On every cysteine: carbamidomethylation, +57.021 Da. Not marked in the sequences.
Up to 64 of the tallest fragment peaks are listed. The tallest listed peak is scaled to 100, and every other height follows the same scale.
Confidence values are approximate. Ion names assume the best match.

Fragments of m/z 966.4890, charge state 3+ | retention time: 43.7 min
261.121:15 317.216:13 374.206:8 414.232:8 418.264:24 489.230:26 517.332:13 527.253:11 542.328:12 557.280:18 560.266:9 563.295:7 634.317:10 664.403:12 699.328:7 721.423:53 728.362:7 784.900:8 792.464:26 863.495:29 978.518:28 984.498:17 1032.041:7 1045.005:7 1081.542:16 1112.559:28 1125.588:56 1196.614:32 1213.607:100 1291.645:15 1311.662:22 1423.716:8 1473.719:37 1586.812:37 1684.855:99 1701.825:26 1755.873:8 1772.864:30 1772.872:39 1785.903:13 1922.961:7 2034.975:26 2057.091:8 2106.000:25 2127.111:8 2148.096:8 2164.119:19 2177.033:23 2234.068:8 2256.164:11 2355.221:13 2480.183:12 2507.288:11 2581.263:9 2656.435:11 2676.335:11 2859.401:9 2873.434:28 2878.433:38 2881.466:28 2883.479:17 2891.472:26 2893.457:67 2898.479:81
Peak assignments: 317.216: y3 +IGK, 418.264: y4 +T, 517.332: y5 +V, 664.403: y6 +F, 721.423: y7 +G, 792.464: y8 +A, 863.495: y9 +A, 978.518: y10 +D, 1125.588: y11 +F, 563.295: y11²⁺, 1196.614: y12 +A, 1311.662: y13 +D, 1684.855: y16 +PYI, 1785.903: y17 +T, 414.232: b5, 542.328: b6 +K, 984.498: b10, 1112.559: b11 +Q, 1213.607: b12 +T, 1473.719: b14 +PY, 1586.812: b15 +I, 1701.825: b16 +D, 1772.872: b17 +A, 2034.975: b19 +FD, 2106.000: b20 +A, 2177.033: b21 +A, 2234.068: b22 +G, 2480.183: b24 +FV, 2581.263: b25 +T, 728.362: b14-H2O²⁺, 784.900: b15-H2O²⁺, 1045.005: b20-NH3²⁺, 2676.335: b26-H2O, 261.121: int(PY), 374.206: int(PYI), 489.230: int(PYID), 560.266: int(PYIDA)
Ranking: {"ATLGAKPDTEQTPYIDAFDAAGFVTIGK": 0.99}
Formula: C131H201N31O43
Error: -1.5 ppm
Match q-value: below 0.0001
From protein: Amidase family protein (CCNA_01384, A0A0H3C7T1)
Location: 118-145
Protein's organism: Caulobacter vibrioides
Observed mass: 2896.445 Da

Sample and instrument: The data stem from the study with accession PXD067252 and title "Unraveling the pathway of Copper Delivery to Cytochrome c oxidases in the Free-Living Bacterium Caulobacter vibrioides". Material from Caulobacter vibrioides NA1000 was analysed. Sample details: strain: NA1000; material: whole cells. Protease used: trypsin. The measurements were made on timsTOF Pro.